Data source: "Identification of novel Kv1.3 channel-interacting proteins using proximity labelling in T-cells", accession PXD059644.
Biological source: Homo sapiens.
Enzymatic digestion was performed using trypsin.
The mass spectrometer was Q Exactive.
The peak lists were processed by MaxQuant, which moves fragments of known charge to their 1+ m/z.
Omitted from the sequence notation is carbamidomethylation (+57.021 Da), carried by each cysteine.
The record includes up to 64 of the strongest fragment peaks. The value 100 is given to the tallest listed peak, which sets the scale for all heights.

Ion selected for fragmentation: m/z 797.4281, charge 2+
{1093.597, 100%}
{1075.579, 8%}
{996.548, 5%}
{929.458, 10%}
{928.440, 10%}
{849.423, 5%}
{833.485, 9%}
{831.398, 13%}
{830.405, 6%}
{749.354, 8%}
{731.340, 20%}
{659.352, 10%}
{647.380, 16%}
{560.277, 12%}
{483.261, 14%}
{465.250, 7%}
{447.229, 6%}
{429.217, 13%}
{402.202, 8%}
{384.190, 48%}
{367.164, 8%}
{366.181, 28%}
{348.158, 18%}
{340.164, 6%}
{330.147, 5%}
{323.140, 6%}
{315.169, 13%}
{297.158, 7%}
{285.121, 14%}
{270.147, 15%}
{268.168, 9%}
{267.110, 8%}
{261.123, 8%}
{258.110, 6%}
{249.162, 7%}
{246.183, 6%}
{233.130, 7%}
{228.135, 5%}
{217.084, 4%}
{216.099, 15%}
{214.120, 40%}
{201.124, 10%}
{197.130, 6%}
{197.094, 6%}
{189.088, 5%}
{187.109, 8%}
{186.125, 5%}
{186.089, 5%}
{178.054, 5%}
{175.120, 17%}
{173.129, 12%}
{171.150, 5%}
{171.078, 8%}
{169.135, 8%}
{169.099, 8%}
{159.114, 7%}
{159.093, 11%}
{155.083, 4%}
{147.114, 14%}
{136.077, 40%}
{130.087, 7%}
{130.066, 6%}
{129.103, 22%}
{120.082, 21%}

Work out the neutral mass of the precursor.
1592.842 Da, i.e. (m/z − 1.00728) × 2.

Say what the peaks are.
147.114: y1; 246.183: y2; 647.380: y6; 833.485: y8; 996.548: y9; 1093.597: y10; 214.120: b2; 315.169: b3; 402.202: b4; 129.103: y1-H2O; 130.087: y1-NH3; 1075.579: y10-H2O; 197.094: b2-NH3; 297.158: b3-H2O; 384.190: b4-H2O; 483.261: b5-H2O; 830.405: b8-H2O; 831.398: b8-NH3; 186.125: a2; 159.114: internal-SV-CO; 169.099: internal-SV-H2O; 169.135: internal-VP-CO; 171.078: internal-TS-H2O; 173.129: internal-TV-CO; 187.109: internal-SV; 189.088: internal-TS; 197.130: internal-VP; 201.124: internal-TV; 216.099: internal-NT; 330.147: internal-PYS-H2O; 348.158: internal-PYS; 447.229: internal-SVPY; 136.077: immonium Y

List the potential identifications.
- VNTSVPYSVSNTVVK (confidence 99%)

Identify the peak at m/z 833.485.
m/z 833.485 corresponds to y8, i.e. the last 8 residues (SVSNTVVK), charge 1+.

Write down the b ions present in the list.
b2, b3 and b4.